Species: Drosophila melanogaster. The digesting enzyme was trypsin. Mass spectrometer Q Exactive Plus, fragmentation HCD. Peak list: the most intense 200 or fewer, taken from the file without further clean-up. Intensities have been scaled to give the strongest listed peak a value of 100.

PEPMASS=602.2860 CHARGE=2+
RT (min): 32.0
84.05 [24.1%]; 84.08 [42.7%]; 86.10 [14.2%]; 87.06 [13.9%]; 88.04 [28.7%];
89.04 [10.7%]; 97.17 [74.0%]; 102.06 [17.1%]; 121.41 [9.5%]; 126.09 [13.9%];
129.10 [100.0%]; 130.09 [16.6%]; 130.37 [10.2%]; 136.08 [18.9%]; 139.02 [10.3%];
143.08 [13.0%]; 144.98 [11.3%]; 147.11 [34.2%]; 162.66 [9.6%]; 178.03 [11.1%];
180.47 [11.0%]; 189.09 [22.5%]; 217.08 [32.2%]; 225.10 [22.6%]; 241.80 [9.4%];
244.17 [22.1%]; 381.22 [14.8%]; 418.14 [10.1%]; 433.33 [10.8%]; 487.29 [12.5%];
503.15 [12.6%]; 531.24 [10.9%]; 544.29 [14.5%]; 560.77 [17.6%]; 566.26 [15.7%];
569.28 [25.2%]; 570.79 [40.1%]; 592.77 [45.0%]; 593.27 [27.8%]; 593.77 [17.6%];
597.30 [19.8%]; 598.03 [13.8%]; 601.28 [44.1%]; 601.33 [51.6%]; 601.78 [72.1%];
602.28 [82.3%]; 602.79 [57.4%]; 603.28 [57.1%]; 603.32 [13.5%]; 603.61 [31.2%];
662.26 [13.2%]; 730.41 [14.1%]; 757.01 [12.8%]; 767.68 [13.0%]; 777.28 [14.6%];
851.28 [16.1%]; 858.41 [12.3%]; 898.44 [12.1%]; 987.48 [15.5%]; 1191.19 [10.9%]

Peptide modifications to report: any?
Nope.

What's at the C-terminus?
That is lysine (K).

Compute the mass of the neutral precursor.
M = (m/z − 1.00728) × 2 = 1202.557 Da.

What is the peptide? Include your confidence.
SETENVYHPK
P(correct): 0.99

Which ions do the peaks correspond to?
84.05 = imm. E-H2O | 84.08 = imm. K-NH3 | 87.06 = imm. N | 102.06 = imm. E | 129.10 = y1-H2O | 130.09 = y1-NH3 | 136.08 = imm. Y | 147.11 = y1 | 189.09 = a2 | 217.08 = b2 | 244.17 = y2 | 381.22 = y3 | 544.29 = y4 | 602.28 = precursor(2+) | 987.48 = y8

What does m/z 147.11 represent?
Peak at m/z 147.11, assigned y1: the last residue (K), charge 1+.

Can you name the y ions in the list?
y1, y2, y3, y4 and y8.

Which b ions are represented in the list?
b2.

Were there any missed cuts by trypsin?
Zero.